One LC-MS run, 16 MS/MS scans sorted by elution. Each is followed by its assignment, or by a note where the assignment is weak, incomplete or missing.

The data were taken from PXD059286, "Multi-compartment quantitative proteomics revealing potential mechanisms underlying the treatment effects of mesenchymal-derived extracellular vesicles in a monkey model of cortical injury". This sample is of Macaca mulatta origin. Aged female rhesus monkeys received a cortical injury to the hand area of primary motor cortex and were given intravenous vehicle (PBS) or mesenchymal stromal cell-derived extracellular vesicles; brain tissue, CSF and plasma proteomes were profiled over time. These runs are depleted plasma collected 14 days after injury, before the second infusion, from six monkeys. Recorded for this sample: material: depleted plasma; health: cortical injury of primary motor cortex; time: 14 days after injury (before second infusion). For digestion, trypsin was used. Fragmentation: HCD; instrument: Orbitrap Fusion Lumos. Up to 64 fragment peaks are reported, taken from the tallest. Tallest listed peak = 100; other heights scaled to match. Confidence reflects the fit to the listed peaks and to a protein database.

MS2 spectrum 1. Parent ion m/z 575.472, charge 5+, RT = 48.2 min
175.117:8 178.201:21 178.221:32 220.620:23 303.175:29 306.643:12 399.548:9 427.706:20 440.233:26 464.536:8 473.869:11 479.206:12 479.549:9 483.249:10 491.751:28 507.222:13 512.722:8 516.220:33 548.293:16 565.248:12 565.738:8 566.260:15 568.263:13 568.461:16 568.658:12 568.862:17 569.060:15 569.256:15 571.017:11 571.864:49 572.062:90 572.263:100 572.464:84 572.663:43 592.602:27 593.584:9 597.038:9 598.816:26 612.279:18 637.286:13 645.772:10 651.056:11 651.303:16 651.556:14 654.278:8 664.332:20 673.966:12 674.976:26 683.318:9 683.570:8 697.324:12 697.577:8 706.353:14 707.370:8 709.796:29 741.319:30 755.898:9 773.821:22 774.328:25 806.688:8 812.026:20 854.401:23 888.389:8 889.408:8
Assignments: no ion series assigned
Possible identities: unidentified

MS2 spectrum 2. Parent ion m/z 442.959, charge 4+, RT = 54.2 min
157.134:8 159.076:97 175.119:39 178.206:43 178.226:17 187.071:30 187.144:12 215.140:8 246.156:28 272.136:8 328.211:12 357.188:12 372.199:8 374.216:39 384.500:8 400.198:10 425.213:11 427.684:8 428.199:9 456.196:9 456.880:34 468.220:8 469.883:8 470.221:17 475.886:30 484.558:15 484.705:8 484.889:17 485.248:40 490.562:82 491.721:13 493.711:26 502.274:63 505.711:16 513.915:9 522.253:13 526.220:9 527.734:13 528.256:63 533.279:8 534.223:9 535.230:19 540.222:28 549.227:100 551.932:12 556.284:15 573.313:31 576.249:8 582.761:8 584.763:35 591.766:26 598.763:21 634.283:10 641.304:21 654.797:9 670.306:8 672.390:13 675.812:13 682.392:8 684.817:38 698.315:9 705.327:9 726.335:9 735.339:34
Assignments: 175.119 (y(1) +R); 246.156 (y(2) +A); 374.216 (y(3) +Q); 502.274 (y(4) +Q); 573.313 (y(5) +A); 672.390 (y(6) +V); 527.734 (y(9)(2+) +E(+37.95)SQ); 591.766 (y(10)(2+) +Q); 641.304 (y(11)(2+) +V); 684.817 (y(12)(2+) +S); 735.339 (y(13)(2+) +T); 187.071 (b(2) +DA); 357.188 (y(3)-NH3); 485.248 (y(4)-NH3); 556.284 (y(5)-NH3); 582.761 (y(10)-H2O(2+)); 675.812 (y(12)-H2O(2+)); 726.335 (y(13)-H2O(2+)); 470.221 (b(5)-H2O); 159.076 (a(2)); 187.144 (internal LT-CO); 215.140 (internal LT)
Possible identities:
* DALTSVQESQVAQQAR, carrying a calcium ion in place of two protons (+37.947 Da) at an undetermined site | 90%

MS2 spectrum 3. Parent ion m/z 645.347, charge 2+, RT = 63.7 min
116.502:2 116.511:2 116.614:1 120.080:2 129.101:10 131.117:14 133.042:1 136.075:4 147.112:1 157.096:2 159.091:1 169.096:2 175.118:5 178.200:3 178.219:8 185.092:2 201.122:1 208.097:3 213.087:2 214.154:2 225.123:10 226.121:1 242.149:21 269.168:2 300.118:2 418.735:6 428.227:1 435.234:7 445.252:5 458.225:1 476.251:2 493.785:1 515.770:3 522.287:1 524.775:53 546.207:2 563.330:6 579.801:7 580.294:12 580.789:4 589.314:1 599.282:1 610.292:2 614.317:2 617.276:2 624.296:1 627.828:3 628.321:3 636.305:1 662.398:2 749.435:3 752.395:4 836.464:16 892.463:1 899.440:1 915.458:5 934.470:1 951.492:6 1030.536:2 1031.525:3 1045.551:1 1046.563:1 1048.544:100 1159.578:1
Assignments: 175.118 (y(1) +R); 435.234 (y(3) +PY); 563.330 (y(4) +K); 662.398 (y(5) +V); 749.435 (y(6) +S); 836.464 (y(7) +S); 418.735 (y(7)(2+)); 951.492 (y(8) +D); 476.251 (y(8)(2+)); 1048.544 (y(9) +P); 524.775 (y(9)(2+)); 242.149 (b(2) +IQ); 428.227 (b(8)(2+)); 934.470 (y(8)-NH3); 1030.536 (y(9)-H2O); 1031.525 (y(9)-NH3); 515.770 (y(9)-H2O(2+)); 1159.578 (y(10)-NH3); 579.801 (y(10)-H2O(2+)); 580.294 (y(10)-NH3(2+)); 225.123 (b(2)-NH3); 214.154 (a(2)); 185.092 (internal PD-CO); 213.087 (internal PD); 226.121 (internal QP); 300.118 (internal PDS); 614.317 (internal PDSSVK); 136.075 (Imm-Y)
Possible identities:
* IQPDSSVKPYR | 99%

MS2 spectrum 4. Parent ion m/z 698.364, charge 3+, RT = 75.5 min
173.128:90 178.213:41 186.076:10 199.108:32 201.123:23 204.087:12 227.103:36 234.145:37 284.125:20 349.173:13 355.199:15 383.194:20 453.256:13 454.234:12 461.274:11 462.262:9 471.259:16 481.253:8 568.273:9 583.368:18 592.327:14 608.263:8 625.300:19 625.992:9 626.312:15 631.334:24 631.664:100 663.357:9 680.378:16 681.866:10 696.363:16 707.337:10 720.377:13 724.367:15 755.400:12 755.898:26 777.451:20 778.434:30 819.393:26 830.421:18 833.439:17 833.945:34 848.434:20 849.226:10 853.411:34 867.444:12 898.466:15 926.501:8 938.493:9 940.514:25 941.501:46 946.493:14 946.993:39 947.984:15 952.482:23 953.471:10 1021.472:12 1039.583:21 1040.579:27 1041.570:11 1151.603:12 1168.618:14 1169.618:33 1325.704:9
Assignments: 234.145 (y(2) +SK); 349.173 (y(3) +N(+0.98)); 462.262 (y(4) +I); 778.434 (y(7) +STK); 941.501 (y(8) +Y); 471.259 (y(8)(2+)); 1040.579 (y(9) +V); 1169.618 (y(10) +E); 1325.704 (y(12) +GV); 663.357 (y(12)(2+)); 720.377 (y(13)(2+) +N); 755.898 (y(14)(2+) +A); 833.945 (y(16)(2+) +GV); 898.466 (y(17)(2+) +E); 946.993 (y(18)(2+) +P); 631.664 (y(18)(3+)); 201.123 (b(2) +SL); 1151.603 (y(10)-H2O); 938.493 (y(18)-NH3(2+)); 173.128 (a(2)); 284.125 (internal PEG); 383.194 (internal PEGV); 454.234 (internal PEGVA)
Possible identities:
* SLPEGVANGVEVYSTKIN(+0.98)SK | 99%

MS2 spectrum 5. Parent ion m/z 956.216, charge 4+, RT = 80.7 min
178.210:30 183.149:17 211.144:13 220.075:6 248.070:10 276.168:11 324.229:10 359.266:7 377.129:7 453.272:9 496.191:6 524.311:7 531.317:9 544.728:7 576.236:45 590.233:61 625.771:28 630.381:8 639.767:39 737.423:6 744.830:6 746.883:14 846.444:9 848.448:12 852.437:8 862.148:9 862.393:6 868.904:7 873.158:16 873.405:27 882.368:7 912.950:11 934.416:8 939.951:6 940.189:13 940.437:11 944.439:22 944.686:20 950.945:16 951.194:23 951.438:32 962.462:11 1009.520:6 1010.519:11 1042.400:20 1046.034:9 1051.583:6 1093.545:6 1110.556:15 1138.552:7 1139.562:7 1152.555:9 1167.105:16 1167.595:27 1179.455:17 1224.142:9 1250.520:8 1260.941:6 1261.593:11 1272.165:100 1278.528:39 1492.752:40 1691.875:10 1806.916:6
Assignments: 359.266 (y(3) +VLK); 531.317 (y(5) +GD); 630.381 (y(6) +V); 1009.520 (y(9) +SYE); 1138.552 (y(10) +E); 1492.752 (y(13) +PEK); 746.883 (y(13)(2+)); 1691.875 (y(15) +AK); 846.444 (y(15)(2+)); 1806.916 (y(16) +D); 1010.519 (y(18)(2+) +NV); 1046.034 (y(19)(2+) +A); 1110.556 (y(20)(2+) +E); 1167.105 (y(21)(2+) +L); 1272.165 (y(23)(2+) +PI); 848.448 (y(23)(3+)); 248.070 (b(2) +C(+57.02)S); 496.191 (b(4) +FT); 882.368 (b(7) +KEE); 1042.400 (b(8) +C(+57.02)); 1179.455 (b(9) +H); 590.233 (b(9)(2+)); 1278.528 (b(10) +V); 639.767 (b(10)(2+)); 744.830 (b(12)(2+) +PI); 377.129 (b(3)-H2O); 220.075 (a(2)); 183.149 (internal PI-CO); 211.144 (internal PI); 324.229 (internal PIL); 453.272 (internal PILE); 524.311 (internal PILEA); 1139.562 (y(10) iso1)
Possible identities:
* C(+57.02)SFTKEEC(+57.02)HVPILEANVDAKPEKESYEVGDVLK selected as M+1 | 99%

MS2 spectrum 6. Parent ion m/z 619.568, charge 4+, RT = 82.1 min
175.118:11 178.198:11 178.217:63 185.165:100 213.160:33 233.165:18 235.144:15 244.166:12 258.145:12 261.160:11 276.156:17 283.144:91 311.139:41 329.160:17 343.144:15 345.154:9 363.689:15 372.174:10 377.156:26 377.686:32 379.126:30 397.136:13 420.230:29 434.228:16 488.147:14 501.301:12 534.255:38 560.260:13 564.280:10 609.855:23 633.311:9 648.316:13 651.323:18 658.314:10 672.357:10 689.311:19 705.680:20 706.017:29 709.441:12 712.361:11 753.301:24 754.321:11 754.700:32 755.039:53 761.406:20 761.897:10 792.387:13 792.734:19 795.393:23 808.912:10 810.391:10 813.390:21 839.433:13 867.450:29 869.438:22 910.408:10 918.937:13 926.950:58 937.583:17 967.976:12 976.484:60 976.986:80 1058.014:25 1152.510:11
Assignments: 276.156 (y(2) +EK); 648.316 (y(6)); 795.393 (y(7) +F); 910.408 (y(8) +D); 1152.510 (y(10) +QN); 761.406 (y(13)(2+) +KLK); 869.438 (y(15)(2+) +SE); 926.950 (y(16)(2+) +D); 976.484 (y(17)(2+) +V); 651.323 (y(17)(3+)); 1058.014 (y(18)(2+) +Y); 705.680 (y(18)(3+)); 754.700 (y(19)(3+) +F); 792.387 (y(20)(3+) +L); 213.160 (b(2) +VL); 258.145 (y(2)-H2O); 967.976 (y(17)-NH3(2+)); 976.986 (b(17)-H2O(2+)); 185.165 (a(2)); 706.017 (y(18)(3+) iso1); 755.039 (y(19)(3+) iso1)
Possible identities:
* VLFYVDSEKLKQNDFGSVEEK selected as M+1 | 99%

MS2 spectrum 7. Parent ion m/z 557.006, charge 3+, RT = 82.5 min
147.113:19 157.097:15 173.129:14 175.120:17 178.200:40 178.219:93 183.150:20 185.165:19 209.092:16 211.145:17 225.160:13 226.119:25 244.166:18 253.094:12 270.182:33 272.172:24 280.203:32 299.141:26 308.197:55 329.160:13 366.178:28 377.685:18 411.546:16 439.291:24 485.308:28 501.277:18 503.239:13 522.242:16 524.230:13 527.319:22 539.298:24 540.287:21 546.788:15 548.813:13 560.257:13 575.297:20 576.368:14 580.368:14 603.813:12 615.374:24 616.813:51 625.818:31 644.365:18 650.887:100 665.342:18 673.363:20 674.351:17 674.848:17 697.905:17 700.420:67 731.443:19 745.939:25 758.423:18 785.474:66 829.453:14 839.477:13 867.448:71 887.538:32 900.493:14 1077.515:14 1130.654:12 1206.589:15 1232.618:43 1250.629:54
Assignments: 147.113 (y(1) +K); 485.308 (y(4) +LN(-17.03)K); 731.443 (y(6) +FV); 887.538 (y(8) +GV); 1130.654 (y(10) +DK); 615.374 (y(11)(2+) +V); 650.887 (y(12)(2+) +A); 700.420 (y(13)(2+) +V); 785.474 (y(15)(2+) +GL); 157.097 (b(2) +VG); 270.182 (b(3) +L); 697.905 (b(14)(2+))
Possible identities:
* VGLVAVDKGVFVLN(-17.03)KK | 70%

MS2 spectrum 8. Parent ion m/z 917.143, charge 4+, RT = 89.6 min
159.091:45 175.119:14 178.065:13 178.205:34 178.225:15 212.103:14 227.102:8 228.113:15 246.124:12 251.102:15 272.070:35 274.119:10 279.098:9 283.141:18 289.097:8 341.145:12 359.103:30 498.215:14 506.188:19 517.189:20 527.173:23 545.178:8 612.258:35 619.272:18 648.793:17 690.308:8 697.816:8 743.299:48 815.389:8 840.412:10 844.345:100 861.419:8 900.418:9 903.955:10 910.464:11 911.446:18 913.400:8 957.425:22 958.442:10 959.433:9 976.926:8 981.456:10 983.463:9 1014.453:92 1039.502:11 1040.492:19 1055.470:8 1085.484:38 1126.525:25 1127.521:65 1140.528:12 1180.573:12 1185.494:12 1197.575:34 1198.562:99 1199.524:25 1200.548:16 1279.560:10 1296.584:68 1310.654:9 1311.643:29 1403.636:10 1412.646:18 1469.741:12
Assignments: 175.119 (y(1) +R); 498.215 (y(3) +YC(+57.02)); 612.258 (y(4) +N); 743.299 (y(5) +M); 844.345 (y(6) +T); 957.425 (y(7) +L); 1014.453 (y(8) +G); 1085.484 (y(9) +A); 1199.524 (y(10) +N); 1296.584 (y(11) +P); 648.793 (y(11)(2+)); 900.418 (y(22)(3+)); 272.070 (b(2) +C(+57.02)Q(-17.03)); 359.103 (b(3) +S); 545.178 (b(4) +W); 1185.494 (b(19)(2+)); 1279.560 (y(11)-NH3); 527.173 (b(4)-H2O); 517.189 (a(4)); 212.103 (internal PN); 227.102 (internal PE); 246.124 (internal SW-CO); 274.119 (internal SW); 283.141 (internal PNA); 341.145 (internal PEN); 159.091 (Imm-W)
Possible identities:
* C(+57.02)Q(-17.03)SWSSM(+15.99)TPHWHEKTPENFPNAGLTMNYC(+57.02)R | 20%
* C(+57.02)Q(-17.03)SWSSMTPHW(+15.99)HEKTPENFPNAGLTMNYC(+57.02)R | 10%

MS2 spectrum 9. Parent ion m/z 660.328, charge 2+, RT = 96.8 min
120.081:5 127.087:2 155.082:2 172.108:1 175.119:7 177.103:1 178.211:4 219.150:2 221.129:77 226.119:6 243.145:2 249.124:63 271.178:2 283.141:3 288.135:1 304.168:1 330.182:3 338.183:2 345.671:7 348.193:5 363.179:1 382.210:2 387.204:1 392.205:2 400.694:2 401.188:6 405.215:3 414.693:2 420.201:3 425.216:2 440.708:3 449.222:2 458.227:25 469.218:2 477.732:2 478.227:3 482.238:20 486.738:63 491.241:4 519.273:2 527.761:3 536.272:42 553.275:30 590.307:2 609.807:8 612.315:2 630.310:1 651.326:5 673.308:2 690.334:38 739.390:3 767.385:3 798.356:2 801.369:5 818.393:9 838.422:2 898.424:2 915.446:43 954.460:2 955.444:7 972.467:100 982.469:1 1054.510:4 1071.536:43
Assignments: 175.119 (y(1) +R); 338.183 (y(2) +Y); 425.216 (y(3) +S); 482.238 (y(4) +G); 553.275 (y(5) +A); 690.334 (y(6) +H); 345.671 (y(6)(2+)); 818.393 (y(7) +Q); 915.446 (y(8) +P); 458.227 (y(8)(2+)); 972.467 (y(9) +G); 486.738 (y(9)(2+)); 1071.536 (y(10) +V); 536.272 (y(10)(2+)); 609.807 (y(11)(2+) +F); 249.124 (b(2) +TF); 348.193 (b(3) +V); 405.215 (b(4) +G); 767.385 (b(7) +PQH); 838.422 (b(8) +A); 982.469 (b(10) +GS); 673.308 (y(6)-NH3); 801.369 (y(7)-NH3); 400.694 (y(7)-H2O(2+)); 401.188 (y(7)-NH3(2+)); 898.424 (y(8)-NH3); 449.222 (y(8)-H2O(2+)); 954.460 (y(9)-H2O); 955.444 (y(9)-NH3); 477.732 (y(9)-H2O(2+)); 478.227 (y(9)-NH3(2+)); 1054.510 (y(10)-NH3); 527.761 (y(10)-NH3(2+)); 330.182 (b(3)-H2O); 387.204 (b(4)-H2O); 612.315 (b(6)-H2O); 221.129 (a(2)); 739.390 (a(7)); 651.326 (p-H2O(2+)); 127.087 (internal GP-CO); 155.082 (internal GP); 226.119 (internal PQ); 283.141 (internal GPQ); 304.168 (internal FVG); 363.179 (internal PQH); 382.210 (internal VGPQ); 420.201 (internal GPQH); 491.241 (internal PQHAG); 120.081 (Imm-F)
Possible identities:
* TFVGPQHAGSYR | 99%

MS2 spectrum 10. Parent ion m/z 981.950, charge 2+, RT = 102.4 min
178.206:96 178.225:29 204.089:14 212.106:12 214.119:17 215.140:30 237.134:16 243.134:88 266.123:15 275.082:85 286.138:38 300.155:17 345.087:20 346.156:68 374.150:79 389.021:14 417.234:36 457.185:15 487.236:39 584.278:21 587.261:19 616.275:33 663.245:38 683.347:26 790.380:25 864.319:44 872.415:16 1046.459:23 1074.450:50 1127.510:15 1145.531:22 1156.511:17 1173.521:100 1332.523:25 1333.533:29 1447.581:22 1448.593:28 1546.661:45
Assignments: 417.234 (y(4)); 790.380 (y(8)); 663.245 (b(6)); 864.319 (b(9) +SGG); 1074.450 (b(11) +PL); 1173.521 (b(12) +V); 587.261 (b(12)(2+)); 1333.533 (b(13) +C(+57.02)); 1447.581 (b(15) +GG); 1546.661 (b(16) +V); 286.138 (y(3)-H2O); 872.415 (y(18)-NH3(2+)); 345.087 (b(3)-H2O); 1156.511 (b(12)-NH3); 1046.459 (a(11)); 1145.531 (a(12)); 214.119 (internal GGV); 275.082 (internal C(+57.02)GG); 300.155 (internal LEG); 346.156 (internal C(+57.02)KG); 374.150 (internal VC(+57.02)GG); 1448.593 (b(15) iso1)
Possible identities:
* DSC(+57.02)KGDSGGPLVC(+57.02)GGVLEGV | 90%

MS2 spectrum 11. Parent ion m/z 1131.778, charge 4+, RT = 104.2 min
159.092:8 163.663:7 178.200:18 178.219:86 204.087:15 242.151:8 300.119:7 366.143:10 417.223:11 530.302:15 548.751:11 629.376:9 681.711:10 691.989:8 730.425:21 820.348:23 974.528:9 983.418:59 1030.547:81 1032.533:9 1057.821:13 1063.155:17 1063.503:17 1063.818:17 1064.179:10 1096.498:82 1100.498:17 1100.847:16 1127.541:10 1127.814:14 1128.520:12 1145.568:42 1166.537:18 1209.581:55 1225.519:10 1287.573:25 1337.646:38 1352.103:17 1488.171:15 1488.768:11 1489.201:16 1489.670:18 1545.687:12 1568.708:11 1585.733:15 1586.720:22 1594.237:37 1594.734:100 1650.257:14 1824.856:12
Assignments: 417.223 (y(3) +QNR); 530.302 (y(4) +I); 629.376 (y(5) +V); 730.425 (y(6) +T); 1030.547 (y(9) +GGW); 1145.568 (y(10) +N(+0.98)); 1287.573 (y(21)(2+)); 1488.171 (y(25)(2+)); 1545.687 (y(26)(2+) +D); 1594.237 (y(27)(2+) +P); 1063.155 (y(27)(3+)); 820.348 (b(8)); 983.418 (b(9) +Y); 1096.498 (b(10) +L); 548.751 (b(10)(2+)); 1209.581 (b(11) +I); 1337.646 (b(12) +Q); 1585.733 (y(27)-NH3(2+)); 1127.541 (p-NH3(4+)); 242.151 (internal IQ); 300.119 (internal PDS); 159.092 (Imm-W); 1594.734 (y(27)(2+) iso1)
Possible identities:
* KGGETSEMYLIQPDSSVKPYRVYC(+57.02)DMNTEN(+0.98)GGWTVIQNR | 90%

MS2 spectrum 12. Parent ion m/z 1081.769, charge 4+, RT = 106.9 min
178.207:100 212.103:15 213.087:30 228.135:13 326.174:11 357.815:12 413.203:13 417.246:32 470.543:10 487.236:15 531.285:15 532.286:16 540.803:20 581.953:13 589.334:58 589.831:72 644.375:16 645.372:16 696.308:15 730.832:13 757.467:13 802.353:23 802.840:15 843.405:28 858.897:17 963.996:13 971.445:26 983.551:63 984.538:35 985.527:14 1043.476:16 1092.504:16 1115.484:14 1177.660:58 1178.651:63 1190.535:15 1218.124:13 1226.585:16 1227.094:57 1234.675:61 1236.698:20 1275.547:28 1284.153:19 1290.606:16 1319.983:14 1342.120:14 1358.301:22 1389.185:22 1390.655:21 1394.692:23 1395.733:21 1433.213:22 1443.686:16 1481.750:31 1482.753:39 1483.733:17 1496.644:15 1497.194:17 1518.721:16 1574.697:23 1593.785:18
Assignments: 417.246 (y(4)); 531.285 (y(5) +N); 644.375 (y(6) +L); 757.467 (y(7) +L); 983.551 (y(9) +PE); 540.803 (y(10)(2+) +P); 1177.660 (y(11) +P); 589.334 (y(11)(2+)); 1234.675 (y(12) +G); 1394.692 (y(13) +C(+57.02)); 1481.750 (y(14) +S); 1226.585 (y(22)(2+)); 1389.185 (y(25)(2+) +PDL); 730.832 (b(13)(2+)); 532.286 (y(10)-NH3(2+)); 413.203 (internal LSPD); 487.236 (internal PTC(+57.02)K); 589.831 (y(11)(2+) iso1); 1482.753 (y(14) iso1)
Possible identities:
* VGPN(+0.98)SVQC(+57.02)YHFGLSPDLPTC(+57.02)KEQVQSC(+57.02)GPPPELLNGNVK | 65%
* VGPNSVQ(+0.98)C(+57.02)YHFGLSPDLPTC(+57.02)KEQVQSC(+57.02)GPPPELLNGNVK | 10%
* VGPNSVQC(+57.02)YHFGLSPDLPTC(+57.02)KEQ(+0.98)VQSC(+57.02)GPPPELLNGNVK | 5%
* VGPNSVQC(+57.02)YHFGLSPDLPTC(+57.02)KEQVQ(+0.98)SC(+57.02)GPPPELLNGNVK | 5%

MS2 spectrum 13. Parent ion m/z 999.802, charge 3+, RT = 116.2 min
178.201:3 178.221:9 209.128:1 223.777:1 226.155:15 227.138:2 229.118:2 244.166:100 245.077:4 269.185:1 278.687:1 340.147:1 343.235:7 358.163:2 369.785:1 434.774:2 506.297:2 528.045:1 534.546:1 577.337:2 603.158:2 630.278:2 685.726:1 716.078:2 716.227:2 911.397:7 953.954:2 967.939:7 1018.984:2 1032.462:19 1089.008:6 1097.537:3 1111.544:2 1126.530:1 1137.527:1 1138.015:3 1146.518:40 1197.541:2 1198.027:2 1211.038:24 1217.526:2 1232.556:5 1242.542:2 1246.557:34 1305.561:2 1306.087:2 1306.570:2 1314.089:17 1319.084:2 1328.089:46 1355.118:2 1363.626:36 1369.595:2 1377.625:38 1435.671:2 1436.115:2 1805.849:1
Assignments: no ion series assigned
Possible identities: not identified

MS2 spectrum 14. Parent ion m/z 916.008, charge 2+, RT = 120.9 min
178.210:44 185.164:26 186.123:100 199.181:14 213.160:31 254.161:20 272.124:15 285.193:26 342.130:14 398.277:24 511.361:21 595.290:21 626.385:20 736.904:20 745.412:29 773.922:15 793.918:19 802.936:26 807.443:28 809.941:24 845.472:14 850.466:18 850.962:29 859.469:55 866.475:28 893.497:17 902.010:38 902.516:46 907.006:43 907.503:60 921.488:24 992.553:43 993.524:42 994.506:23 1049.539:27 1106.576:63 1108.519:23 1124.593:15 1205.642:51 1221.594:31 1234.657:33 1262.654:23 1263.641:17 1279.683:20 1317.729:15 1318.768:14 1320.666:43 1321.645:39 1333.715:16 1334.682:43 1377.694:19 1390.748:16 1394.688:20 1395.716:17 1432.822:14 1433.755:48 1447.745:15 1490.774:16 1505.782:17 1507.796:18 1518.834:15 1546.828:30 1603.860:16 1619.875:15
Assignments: no ion series assigned
Possible identities: unassigned

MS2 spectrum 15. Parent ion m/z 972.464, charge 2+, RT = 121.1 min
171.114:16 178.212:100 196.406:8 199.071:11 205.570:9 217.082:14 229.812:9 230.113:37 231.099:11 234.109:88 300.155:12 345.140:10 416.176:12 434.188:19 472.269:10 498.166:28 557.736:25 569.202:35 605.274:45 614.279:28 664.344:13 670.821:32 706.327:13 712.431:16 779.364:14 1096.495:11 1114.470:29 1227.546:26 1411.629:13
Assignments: 234.109 (y(2) +SQ); 434.188 (y(4) +AE); 498.166 (b(5)); 569.202 (b(6) +A); 1114.470 (b(11)); 557.736 (b(11)(2+)); 1227.546 (b(12) +L); 614.279 (b(12)(2+)); 670.821 (b(13)(2+) +L); 217.082 (y(2)-NH3); 345.140 (y(3)-H2O); 416.176 (y(4)-H2O); 605.274 (b(12)-H2O(2+)); 171.114 (internal AV); 230.113 (internal QT); 300.155 (internal VAE)
Possible identities:
* C(+39.99)AGPEAMKGQTLLAVAESQ | 35%

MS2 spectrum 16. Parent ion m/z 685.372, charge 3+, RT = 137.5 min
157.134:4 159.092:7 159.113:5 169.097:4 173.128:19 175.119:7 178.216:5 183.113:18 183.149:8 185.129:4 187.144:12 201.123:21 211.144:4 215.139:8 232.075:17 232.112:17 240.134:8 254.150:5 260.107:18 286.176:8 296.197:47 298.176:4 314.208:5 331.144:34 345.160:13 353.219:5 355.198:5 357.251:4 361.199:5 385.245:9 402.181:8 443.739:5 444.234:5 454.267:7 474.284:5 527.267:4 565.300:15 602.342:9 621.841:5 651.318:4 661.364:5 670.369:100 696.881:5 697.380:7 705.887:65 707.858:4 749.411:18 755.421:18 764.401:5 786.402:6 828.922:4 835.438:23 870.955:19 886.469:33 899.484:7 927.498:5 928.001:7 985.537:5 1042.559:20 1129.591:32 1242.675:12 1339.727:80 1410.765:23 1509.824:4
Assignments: 175.119 (y(1) +R); 361.199 (y(2) +W); 474.284 (y(3) +L); 602.342 (y(4) +Q); 749.411 (y(5) +F); 886.469 (y(6) +H); 443.739 (y(6)(2+)); 985.537 (y(7) +V); 1042.559 (y(8) +G); 1129.591 (y(9) +S); 565.300 (y(9)(2+)); 1242.675 (y(10) +L); 621.841 (y(10)(2+)); 1339.727 (y(11) +P); 670.369 (y(11)(2+)); 1410.765 (y(12) +A); 705.887 (y(12)(2+)); 1509.824 (y(13) +V); 755.421 (y(13)(2+)); 835.438 (y(14)(2+) +C(+57.02)); 870.955 (y(15)(2+) +A); 927.498 (y(16)(2+) +L); 201.123 (b(2) +VT); 314.208 (b(3) +L); 385.245 (b(4) +A); 661.364 (y(11)-H2O(2+)); 696.881 (y(12)-H2O(2+)); 183.113 (b(2)-H2O); 296.197 (b(3)-H2O); 527.267 (b(5)-H2O); 173.128 (a(2)); 357.251 (a(4)); 157.134 (internal LA-CO); 169.097 (internal AP); 183.149 (internal PL-CO); 185.129 (internal LA); 187.144 (internal TL-CO); 211.144 (internal PL); 215.139 (internal TL); 232.075 (internal AC(+57.02)); 232.112 (internal C(+57.02)V-CO); 260.107 (internal C(+57.02)V); 286.176 (internal TLA); 298.176 (internal PLS); 331.144 (internal AC(+57.02)V); 345.160 (internal LAC(+57.02)); 355.198 (internal PLSG); 402.181 (internal AC(+57.02)VA); 454.267 (internal PLSGV); 159.092 (Imm-W); 697.380 (y(12)-H2O(2+) iso1); 928.001 (y(16)(2+) iso1)
Possible identities:
* VTLAC(+57.02)VAPLSGVHFQLWR | 75%